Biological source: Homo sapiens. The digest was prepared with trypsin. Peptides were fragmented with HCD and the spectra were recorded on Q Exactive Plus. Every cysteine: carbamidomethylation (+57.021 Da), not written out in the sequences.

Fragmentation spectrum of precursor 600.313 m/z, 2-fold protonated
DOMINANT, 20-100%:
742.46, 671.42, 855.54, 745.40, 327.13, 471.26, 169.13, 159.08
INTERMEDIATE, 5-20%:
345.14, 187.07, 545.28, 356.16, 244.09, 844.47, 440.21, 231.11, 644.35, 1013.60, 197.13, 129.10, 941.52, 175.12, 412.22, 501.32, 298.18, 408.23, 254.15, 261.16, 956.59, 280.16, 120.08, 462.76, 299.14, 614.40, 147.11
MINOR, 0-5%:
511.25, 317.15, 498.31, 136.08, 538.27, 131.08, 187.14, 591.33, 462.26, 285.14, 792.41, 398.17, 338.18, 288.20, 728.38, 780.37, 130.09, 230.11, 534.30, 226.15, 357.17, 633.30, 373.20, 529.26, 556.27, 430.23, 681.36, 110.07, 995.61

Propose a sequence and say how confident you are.
[-17.0265]-QFPVTVHFNK, 99%

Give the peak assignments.
Imm-H = 110.07, Imm-F = 120.08, y1-H2O = 129.10, y1-NH3 = 130.09, y1 = 147.11, a2 = 231.11, y2 = 261.16, PVT-H2O internal = 280.16, PVT internal = 298.18, TVH internal = 338.18, b3 = 356.16, y6++ = 373.20, y3 = 408.23, y8-H2O++ = 462.26, y8-NH3++ = 462.76, y8++ = 471.26, PVTVH internal = 534.30, b5-H2O = 538.27, y4 = 545.28, b5 = 556.27, y5 = 644.35, y6-NH3 = 728.38, y6 = 745.40, b7 = 792.41, y7 = 844.47, y8 = 941.52

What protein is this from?
Probable ATP-dependent RNA helicase DHX37 (DHX37, Q8IY37), residues 436 to 445.